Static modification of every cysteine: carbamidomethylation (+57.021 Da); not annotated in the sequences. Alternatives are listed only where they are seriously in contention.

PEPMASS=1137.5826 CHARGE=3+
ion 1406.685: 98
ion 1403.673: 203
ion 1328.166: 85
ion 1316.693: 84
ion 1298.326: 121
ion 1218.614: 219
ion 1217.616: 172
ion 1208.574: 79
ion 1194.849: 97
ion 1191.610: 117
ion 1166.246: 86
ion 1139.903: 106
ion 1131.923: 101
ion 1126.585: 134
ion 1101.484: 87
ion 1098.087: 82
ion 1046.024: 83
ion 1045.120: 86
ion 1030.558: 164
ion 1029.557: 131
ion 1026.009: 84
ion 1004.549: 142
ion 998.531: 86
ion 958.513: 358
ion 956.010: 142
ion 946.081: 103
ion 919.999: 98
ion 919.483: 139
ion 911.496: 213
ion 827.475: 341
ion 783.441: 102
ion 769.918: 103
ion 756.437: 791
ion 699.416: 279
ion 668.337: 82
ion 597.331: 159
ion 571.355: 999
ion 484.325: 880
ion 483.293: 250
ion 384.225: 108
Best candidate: ALQAVNSVQSGNLALAASAAAVDAGMAMAGQSPVLR 90%
Molecular formula: C143H244N44O48S2; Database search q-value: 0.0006; Protein's organism: Homo sapiens; Measured neutral mass: 3409.726 Da; Cleavage: one end was not made by the enzyme
What each peak is:
y4+: 484.325
y5+: 571.355
y6+: 699.416
y7+: 756.437
y8+: 827.475
y9+: 958.513
y10+: 1029.557
y12+: 1217.616
y14+: 1403.673
b4+: 384.225
b5+: 483.293
b6+: 597.331
b8+: 783.441
b9+: 911.496
b10+: 998.531
p-NH3+++: 1131.923
y10+ isotope: 1030.558
y12+ isotope: 1218.614

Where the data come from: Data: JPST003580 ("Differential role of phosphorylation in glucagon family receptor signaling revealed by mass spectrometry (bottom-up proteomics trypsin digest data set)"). Sample from Homo sapiens. The sample: strain: FreeStyle 293-F; material: cells; treatment: biotinylated GCGR antagonist; dose: 1 µM; time: 10 min. Digest: trypsin.